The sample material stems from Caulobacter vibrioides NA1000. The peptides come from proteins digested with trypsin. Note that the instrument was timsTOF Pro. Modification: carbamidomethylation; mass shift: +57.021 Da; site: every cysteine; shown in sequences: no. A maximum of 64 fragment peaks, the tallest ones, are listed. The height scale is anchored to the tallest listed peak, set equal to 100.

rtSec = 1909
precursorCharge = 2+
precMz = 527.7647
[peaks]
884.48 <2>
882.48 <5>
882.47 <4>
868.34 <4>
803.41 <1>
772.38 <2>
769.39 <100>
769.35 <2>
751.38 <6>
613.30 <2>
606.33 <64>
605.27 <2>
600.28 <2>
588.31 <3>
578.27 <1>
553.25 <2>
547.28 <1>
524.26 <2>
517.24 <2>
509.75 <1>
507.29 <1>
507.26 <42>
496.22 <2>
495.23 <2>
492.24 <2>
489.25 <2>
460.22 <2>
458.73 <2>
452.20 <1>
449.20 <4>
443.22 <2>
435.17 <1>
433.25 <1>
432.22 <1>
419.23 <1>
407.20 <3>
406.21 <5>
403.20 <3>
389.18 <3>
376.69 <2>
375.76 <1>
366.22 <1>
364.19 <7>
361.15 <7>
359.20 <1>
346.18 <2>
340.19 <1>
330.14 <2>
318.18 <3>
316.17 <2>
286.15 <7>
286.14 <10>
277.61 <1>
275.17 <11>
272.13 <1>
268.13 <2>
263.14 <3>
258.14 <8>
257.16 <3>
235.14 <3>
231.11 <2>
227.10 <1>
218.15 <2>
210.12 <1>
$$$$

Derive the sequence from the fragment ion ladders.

The precursor is at m/z 527.7647, its charge is 2+, and its neutral mass is 1053.515 Da.

The y-ion series, read from the C-terminus, with a start of 19.018 (water plus a proton):
y2 218.15: +199.13 = a gap that could be A + K
y3 275.17: +57.02 = G
y4 406.21: +131.04 = M
y5 507.26: +101.05 = T
y6 606.33: +99.07 = V
y7 769.39: +163.06 = Y
y8 882.47: +113.08 = L/I
From the end of the y ladder to the whole peptide (MH+): 172.05 = a gap that could be D + G

b ladder as read from the N-terminus, with a proton (1.007) as the base:
b(n) 286.14: +285.13 = a gap that could be E + R, or V + W
b(n) 449.20: +163.06 = Y

Together the steps give [172.05]LYVTMG[199.13], with each open stretch written as its mass. L stands for leucine or isoleucine, which have the same mass.

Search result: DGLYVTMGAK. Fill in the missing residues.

172.05 Da is DG, whose residues add up to 172.048.
199.13 Da is AK, whose residues add up to 199.132.
Total: 1053.516 Da calculated, 1053.515 Da from the precursor.

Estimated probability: 0.99
Peak labels: 218.15 -> y2, 235.14 -> YV-CO internal, 257.16 -> y3-H2O, 258.14 -> a3, 263.14 -> YV internal, 268.13 -> b3-H2O, 275.17 -> y3, 286.14 -> b3, 361.15 -> TMGA internal, 364.19 -> YVT internal, 376.69 -> y7-NH3(2+), 389.18 -> y4-NH3, 406.21 -> y4, 449.20 -> b4, 489.25 -> y5-H2O, 495.23 -> YVTM internal, 507.26 -> y5, 588.31 -> y6-H2O, 606.33 -> y6, 751.38 -> y7-H2O, 769.39 -> y7, 882.47 -> y8